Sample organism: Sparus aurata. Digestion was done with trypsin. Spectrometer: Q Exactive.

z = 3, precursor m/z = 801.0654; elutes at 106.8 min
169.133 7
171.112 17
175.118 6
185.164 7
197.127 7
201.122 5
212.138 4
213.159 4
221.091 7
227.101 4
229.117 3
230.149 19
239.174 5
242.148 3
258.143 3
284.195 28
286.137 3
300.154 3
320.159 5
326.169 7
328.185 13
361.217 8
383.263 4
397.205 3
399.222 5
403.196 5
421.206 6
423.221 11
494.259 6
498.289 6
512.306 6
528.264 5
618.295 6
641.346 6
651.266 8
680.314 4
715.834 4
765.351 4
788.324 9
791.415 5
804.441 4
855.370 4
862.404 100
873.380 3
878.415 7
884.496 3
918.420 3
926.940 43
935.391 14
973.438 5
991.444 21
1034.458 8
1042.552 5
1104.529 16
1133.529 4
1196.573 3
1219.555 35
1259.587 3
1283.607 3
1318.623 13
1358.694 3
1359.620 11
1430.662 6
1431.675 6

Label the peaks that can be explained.
175.118 = y1, 651.266 = y5, 788.324 = y6, 935.391 = y7, 1034.458 = y8, 1133.529 = y9, 1359.620 = y11, 680.314 = y11(2+), 1430.662 = y12, 715.834 = y12(2+), 878.415 = y15(2+), 926.940 = y16(2+), 221.091 = b2, 320.159 = b3, 421.206 = b4, 1042.552 = b10, 918.420 = y16-NH3(2+), 403.196 = b4-H2O, 258.143 = internal GVT, 300.154 = internal LDA, 326.169 = internal PLD, 328.185 = internal EVV, 397.205 = internal PLDA, 423.221 = internal PPLD, 494.259 = internal PPLDA, 1431.675 = y12 iso1

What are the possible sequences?
YGVTKPPLDAPEVVFHC[Carbamidomethyl]QMGR - confident

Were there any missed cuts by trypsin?
The peptide contains none.